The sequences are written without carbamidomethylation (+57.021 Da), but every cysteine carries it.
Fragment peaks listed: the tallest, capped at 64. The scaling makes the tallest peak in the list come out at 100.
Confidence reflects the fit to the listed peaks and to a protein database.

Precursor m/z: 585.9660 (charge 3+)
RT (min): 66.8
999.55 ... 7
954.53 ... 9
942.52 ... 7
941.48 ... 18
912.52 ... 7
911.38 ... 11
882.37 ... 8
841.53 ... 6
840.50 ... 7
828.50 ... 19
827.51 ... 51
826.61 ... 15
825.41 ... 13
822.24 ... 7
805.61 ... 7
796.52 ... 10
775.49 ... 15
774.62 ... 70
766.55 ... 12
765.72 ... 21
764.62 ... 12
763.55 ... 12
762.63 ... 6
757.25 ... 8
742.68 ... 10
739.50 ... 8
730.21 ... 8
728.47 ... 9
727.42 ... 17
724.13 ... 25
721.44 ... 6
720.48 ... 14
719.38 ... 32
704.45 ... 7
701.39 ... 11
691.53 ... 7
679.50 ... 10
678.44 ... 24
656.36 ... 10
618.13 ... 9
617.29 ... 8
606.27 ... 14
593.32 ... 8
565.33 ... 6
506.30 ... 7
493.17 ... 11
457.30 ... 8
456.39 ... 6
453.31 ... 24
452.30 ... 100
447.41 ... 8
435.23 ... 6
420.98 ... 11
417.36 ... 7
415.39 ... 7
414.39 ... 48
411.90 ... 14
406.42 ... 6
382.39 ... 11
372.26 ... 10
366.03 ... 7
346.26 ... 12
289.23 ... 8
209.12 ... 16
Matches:
1. AHTNVSFTAPHLM[Oxidation]VSK (prob. 0.99)
Mods: oxidation on M13
Precursor mass error: -0.7 ppm
Intensity explained: 33%
Backbone bonds with an ion: 8 of 15
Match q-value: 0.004
From protein: Lipid/polyisoprenoid-binding YceI-like domain-containing protein (B9G79_03920, A0A1Z3N5P1)
Neutral mass: 1754.876 Da
Order taken from the database: A1-H2, N4-V5, S6-F7, T8-A9, L12-S15
Annotation:
999.55 ... 7 y(9)+
954.53 ... 9 unassigned
942.52 ... 7 unassigned
941.48 ... 18 unassigned
912.52 ... 7 unassigned
911.38 ... 11 unassigned
882.37 ... 8 unassigned
841.53 ... 6 unassigned
840.50 ... 7 unassigned
828.50 ... 19 y(7)+ isotope
827.51 ... 51 y(7)+
826.61 ... 15 unassigned
825.41 ... 13 unassigned
822.24 ... 7 unassigned
805.61 ... 7 b(15)++
796.52 ... 10 b(15)-H2O++
775.49 ... 15 unassigned
774.62 ... 70 y(14)++
766.55 ... 12 unassigned
765.72 ... 21 unassigned
764.62 ... 12 unassigned
763.55 ... 12 unassigned
762.63 ... 6 unassigned
757.25 ... 8 b(7)+
742.68 ... 10 unassigned
739.50 ... 8 b(7)-H2O+
730.21 ... 8 y(6)+
728.47 ... 9 unassigned
727.42 ... 17 unassigned
724.13 ... 25 y(13)++
721.44 ... 6 unassigned
720.48 ... 14 unassigned
719.38 ... 32 unassigned
704.45 ... 7 unassigned
701.39 ... 11 unassigned
691.53 ... 7 unassigned
679.50 ... 10 unassigned
678.44 ... 24 unassigned
656.36 ... 10 unassigned
618.13 ... 9 unassigned
617.29 ... 8 y(11)++
606.27 ... 14 unassigned
593.32 ... 8 y(5)+
565.33 ... 6 unassigned
506.30 ... 7 b(5)-NH3+
493.17 ... 11 unassigned
457.30 ... 8 unassigned
456.39 ... 6 b(9)-H2O++
453.31 ... 24 unassigned
452.30 ... 100 unassigned
447.41 ... 8 unassigned
435.23 ... 6 unassigned
420.98 ... 11 unassigned
417.36 ... 7 unassigned
415.39 ... 7 unassigned
414.39 ... 48 y(7)++
411.90 ... 14 unassigned
406.42 ... 6 unassigned
382.39 ... 11 unassigned
372.26 ... 10 unassigned
366.03 ... 7 unassigned
346.26 ... 12 unassigned
289.23 ... 8 unassigned
209.12 ... 16 b(2)+

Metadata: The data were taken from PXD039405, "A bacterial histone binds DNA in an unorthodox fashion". Sample conditions: organism: Bdellovibrio bacteriovorus; material: cells; extract: sucrose gradient top fraction (soluble cytosolic proteins); method: LTQ Orbitrap Velos, CID, 120 min stepped gradient. Digestion: trypsin. Ions fragmented via CID. Fragments were measured at unit resolution, so match them within 0.5 m/z.